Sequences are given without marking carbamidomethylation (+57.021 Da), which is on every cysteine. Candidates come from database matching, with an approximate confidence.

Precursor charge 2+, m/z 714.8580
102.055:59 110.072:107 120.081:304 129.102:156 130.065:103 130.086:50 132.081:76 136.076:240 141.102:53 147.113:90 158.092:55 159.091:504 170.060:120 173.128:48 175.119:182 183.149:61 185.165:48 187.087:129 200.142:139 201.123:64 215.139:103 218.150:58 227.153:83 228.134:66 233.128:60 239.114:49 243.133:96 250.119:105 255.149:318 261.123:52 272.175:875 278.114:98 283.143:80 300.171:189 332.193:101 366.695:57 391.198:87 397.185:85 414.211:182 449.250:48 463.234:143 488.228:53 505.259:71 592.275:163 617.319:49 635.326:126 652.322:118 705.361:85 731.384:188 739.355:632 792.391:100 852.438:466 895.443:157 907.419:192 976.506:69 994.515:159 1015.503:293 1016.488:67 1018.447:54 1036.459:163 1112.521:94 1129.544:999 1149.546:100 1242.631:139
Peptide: WINYISFCGLR
Estimated confidence: high
Runners-up: -
Mods: only the fixed ones
Chemical formula: C67H97N17O16S
Monoisotopic mass: 1427.7020 Da
Share of listed intensity explained: 59%
Backbone bonds with an ion: 8 of 10
Assigned peaks:
| m/z | ion |
|---|---|
| 120.08 | Imm-F |
| 136.08 | Imm-Y |
| 158.09 | y1-NH3 |
| 159.09 | Imm-W |
| 173.13 | internal IS-CO |
| 175.12 | y1 |
| 201.12 | internal IS |
| 228.13 | internal IN |
| 250.12 | internal NY-CO |
| 272.18 | a2 |
| 278.11 | internal NY |
| 300.17 | b2 |
| 391.20 | internal INY |
| 397.19 | b3-NH3 |
| 414.21 | b3 |
| 488.23 | y4-NH3 |
| 505.26 | y4 |
| 652.32 | y5 |
| 739.36 | y6 |
| 852.44 | y7 |
| 1015.50 | y8 |
| 1112.52 | y9-NH3 |
| 1129.54 | y9 |
| 1242.63 | y10 |
Further peaks fit a co-eluting peptide: WPHTIPYVLEDSLEMNAK (3+, m/z 715.02): y1 147.11, y2 218.15, y3 332.19, y4 463.23, y5 592.28, b5 635.33, y6 705.36, y7 792.39, b7 895.44, y8 907.42, b8 994.52, y9 1036.46, y10 1149.55

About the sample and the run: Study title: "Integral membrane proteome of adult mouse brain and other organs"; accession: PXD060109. Sample from Mus musculus. The sample: genotype: wild type; material: intestine; extract: integral membrane fraction (carbonate-extracted); time: adult. Digestion was done with trypsin.